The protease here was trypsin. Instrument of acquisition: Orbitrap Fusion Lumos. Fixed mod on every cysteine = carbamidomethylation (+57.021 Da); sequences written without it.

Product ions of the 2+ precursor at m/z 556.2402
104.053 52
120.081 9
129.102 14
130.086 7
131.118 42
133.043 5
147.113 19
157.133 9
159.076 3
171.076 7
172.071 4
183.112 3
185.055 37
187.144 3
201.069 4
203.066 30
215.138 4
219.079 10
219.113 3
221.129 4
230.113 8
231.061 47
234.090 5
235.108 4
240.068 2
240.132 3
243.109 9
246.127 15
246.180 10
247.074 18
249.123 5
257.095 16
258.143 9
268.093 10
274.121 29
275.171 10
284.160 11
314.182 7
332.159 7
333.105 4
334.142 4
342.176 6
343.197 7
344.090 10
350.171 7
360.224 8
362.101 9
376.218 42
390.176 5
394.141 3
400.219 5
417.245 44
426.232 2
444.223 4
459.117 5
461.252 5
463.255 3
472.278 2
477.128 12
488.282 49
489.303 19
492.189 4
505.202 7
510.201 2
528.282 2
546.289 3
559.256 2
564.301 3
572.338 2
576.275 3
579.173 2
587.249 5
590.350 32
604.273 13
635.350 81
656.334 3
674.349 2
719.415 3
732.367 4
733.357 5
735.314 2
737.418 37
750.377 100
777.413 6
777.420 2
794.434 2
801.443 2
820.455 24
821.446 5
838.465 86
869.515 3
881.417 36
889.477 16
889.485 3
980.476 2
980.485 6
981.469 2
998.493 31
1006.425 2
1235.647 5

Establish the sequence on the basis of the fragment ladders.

The precursor's neutral mass is 1110.466 Da, given m/z 556.2402 and charge 2+.

y series, C-terminal residue first, counted from water plus a proton (19.018):
y1 147.113: +128.095 = K
y2 246.180: +99.067 = V
y3 360.224: +114.044 = N
y4 417.245: +57.021 = G
y5 488.282: +71.037 = A
y6 635.350: +147.068 = F
y7 750.377: +115.027 = D
y8 881.417: +131.040 = M
The gap from the last y ion to the whole peptide (MH+) is 230.06, which corresponds to maybe D + D

The b series is read from the N-terminus and starts from a proton (1.007):
b2 231.061: +230.054 = maybe D + D
b3 362.101: +131.040 = M
b4 477.128: +115.027 = D

So far the sequence reads (230.054 Da)MDFAGNVK, with masses in place of the unread parts.

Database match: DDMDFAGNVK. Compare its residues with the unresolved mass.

230.054 Da is DD, whose residues add up to 230.054.
Whole peptide: calculated 1110.465 Da, measured 1110.466.

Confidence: high
Ions assigned: 147.113 y1; 246.180 y2; 360.224 y3; 417.245 y4; 488.282 y5; 635.350 y6; 750.377 y7; 881.417 y8; 231.061 b2; 362.101 b3; 477.128 b4; 129.102 y1-H2O; 130.086 y1-NH3; 343.197 y3-NH3; 400.219 y4-NH3; 732.367 y7-H2O; 733.357 y7-NH3; 344.090 b3-H2O; 459.117 b4-H2O; 203.066 a2; 172.071 int. GN; 219.079 int. DM-CO; 219.113 int. FA; 243.109 int. AGN; 247.074 int. DM; 334.142 int. DFA; 342.176 int. AGNV; 390.176 int. FAGN; 394.141 int. MDF; 104.053 Imm-M; 120.081 Imm-F